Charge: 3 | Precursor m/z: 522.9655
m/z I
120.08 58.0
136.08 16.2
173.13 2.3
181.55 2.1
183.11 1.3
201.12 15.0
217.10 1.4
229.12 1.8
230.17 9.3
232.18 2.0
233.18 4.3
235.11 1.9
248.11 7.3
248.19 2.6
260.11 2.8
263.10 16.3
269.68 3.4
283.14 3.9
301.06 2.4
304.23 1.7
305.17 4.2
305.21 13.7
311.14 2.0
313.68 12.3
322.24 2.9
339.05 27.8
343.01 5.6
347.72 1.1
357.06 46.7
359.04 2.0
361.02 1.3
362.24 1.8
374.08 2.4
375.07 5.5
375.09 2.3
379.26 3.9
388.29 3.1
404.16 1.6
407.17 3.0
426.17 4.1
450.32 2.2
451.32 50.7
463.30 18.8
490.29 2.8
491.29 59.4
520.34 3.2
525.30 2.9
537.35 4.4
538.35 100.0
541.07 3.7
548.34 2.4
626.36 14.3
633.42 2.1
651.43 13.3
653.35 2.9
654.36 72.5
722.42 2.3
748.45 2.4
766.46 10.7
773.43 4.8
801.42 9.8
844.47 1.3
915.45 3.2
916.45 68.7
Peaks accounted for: 451.32 (y1) | 538.35 (y2) | 269.68 (y2²⁺) | 651.43 (y3) | 766.46 (y4) | 491.29 (b1) | 654.36 (b2) | 801.42 (b3) | 916.45 (b4) | 520.34 (y2-H2O) | 633.42 (y3-H2O) | 748.45 (y4-H2O) | 463.30 (a1) | 626.36 (a2) | 773.43 (a3) | 173.13 (internal LS-CO) | 183.11 (internal LS-H2O) | 201.12 (internal LS) | 229.12 (internal DL) | 235.11 (internal FD-CO) | 263.10 (internal FD) | 283.14 (internal YF-CO) | 311.14 (internal YF) | 426.17 (internal YFD) | 120.08 (Imm-F) | 136.08 (Imm-Y) | 305.21 (intact tag)
ID: [TMTpro]-WYFDLSK[TMTpro]
Confidence in the match: firm
Formula: C64[13C]14H113N11[15N]4O18
Calculated monoisotopic mass: 1565.8739 Da
Precursor mass error: +0.5 ppm
Bonds covered: 6 of 6

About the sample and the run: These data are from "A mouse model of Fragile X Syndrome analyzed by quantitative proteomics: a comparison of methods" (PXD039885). Organism: Mus musculus. Sample conditions: material: cerebellum; tmt mix: wild type and Fmr1 knockout. Proteolysis was carried out with trypsin. Peptides were fragmented with HCD and the spectra were recorded on Orbitrap Eclipse.